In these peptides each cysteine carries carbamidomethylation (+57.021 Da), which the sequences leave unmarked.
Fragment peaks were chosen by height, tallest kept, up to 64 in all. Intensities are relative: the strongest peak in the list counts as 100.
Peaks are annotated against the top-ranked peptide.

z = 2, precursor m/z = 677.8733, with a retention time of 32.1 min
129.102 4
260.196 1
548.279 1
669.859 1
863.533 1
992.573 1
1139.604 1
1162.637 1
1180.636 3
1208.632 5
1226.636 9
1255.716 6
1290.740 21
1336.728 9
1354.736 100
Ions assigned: y2 = 260.196; y7 = 863.533; y8 = 992.573; y9 = 1139.604; y10 = 1226.636; b9 2+ = 548.279; b10 = 1208.632; y1-H2O = 129.102; y10-CH4SO = 1162.637; a10 = 1180.636; parent = 1354.736
Peptide candidates: {"KSM[Oxidation]ETKVQFLK": "highly likely"}
Theoretical neutral mass: 1353.7326 Da
Precursor error: -0.4 ppm
Explained intensity: 77%
Bonds covered: 6 of 10
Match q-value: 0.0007
Protein: Chitinase-3-like protein 2 (CHI3L2, Q15782)
Position in protein: 340-350
Neutral mass: 1353.732 Da
Order not fixed by the main ion series: T5-F9

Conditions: Organism of origin: Homo sapiens. The samples were not digested with a protease. Run on Orbitrap Fusion Lumos.